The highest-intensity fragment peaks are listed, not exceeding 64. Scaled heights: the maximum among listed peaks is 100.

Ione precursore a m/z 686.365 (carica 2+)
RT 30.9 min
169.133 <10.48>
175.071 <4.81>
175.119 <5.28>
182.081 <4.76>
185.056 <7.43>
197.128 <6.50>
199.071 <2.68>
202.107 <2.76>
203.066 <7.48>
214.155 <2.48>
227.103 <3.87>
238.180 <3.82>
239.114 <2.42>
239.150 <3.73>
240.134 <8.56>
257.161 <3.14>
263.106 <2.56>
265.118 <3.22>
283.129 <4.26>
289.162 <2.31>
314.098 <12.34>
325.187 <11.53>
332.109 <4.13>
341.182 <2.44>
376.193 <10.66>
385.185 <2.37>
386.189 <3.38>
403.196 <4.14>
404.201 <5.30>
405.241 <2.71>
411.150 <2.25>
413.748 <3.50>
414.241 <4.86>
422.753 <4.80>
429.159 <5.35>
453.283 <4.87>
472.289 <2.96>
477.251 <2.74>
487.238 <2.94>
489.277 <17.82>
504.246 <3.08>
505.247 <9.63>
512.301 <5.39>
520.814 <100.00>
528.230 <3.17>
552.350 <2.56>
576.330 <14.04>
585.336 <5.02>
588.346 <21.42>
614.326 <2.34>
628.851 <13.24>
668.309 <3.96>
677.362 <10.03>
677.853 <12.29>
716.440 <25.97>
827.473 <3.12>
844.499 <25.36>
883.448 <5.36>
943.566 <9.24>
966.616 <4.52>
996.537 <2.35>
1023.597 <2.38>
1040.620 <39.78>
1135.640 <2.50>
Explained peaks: int. PV-28 at 169.133; a2 at 175.071; y1 at 175.119; b2-18 at 185.056; int. PV at 197.128; b2 at 203.066; int. EP at 227.103; int. QK at 257.161; y2 at 289.162; b3-18 at 314.098; int. PVQ at 325.187; b3 at 332.109; y3 at 376.193; b4-18 at 411.150; y7-18^2 at 413.748; y7-17^2 at 414.241; y7^2 at 422.753; b4 at 429.159; int. PVQK at 453.283; y8^2 at 472.289; y4 at 489.277; y9-17^2 at 512.301; y9^2 at 520.814; b5 at 528.230; int. PVQKV at 552.350; y10-18^2 at 576.330; y10^2 at 585.336; y5 at 588.346; y11^2 at 628.851; prec-18^2 at 677.362; prec-17^2 at 677.853; y6 at 716.440; y7-17 at 827.473; y7 at 844.499; b8 at 883.448; y8 at 943.566; b9 at 996.537; y9-17 at 1023.597; y9 at 1040.620
Peptide candidates:
1) DSEPVQKVLSNR (confidence 99%)
Protein: Ras GTPase-activating protein-binding protein 1 (G3BP1, Q13283) | Position in protein: 387-398 | Taxon: Homo sapiens | Measured neutral mass: 1370.715 Da

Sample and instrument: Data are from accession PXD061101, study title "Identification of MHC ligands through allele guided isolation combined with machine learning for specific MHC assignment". Species: Homo sapiens. Sample details: strain: LP-1; material: cell line MHC class I immunopeptides; extract: 35% acetonitrile C18 elution. The workflow contained no protease digestion step. Data were collected with HCD fragmentation on Q Exactive.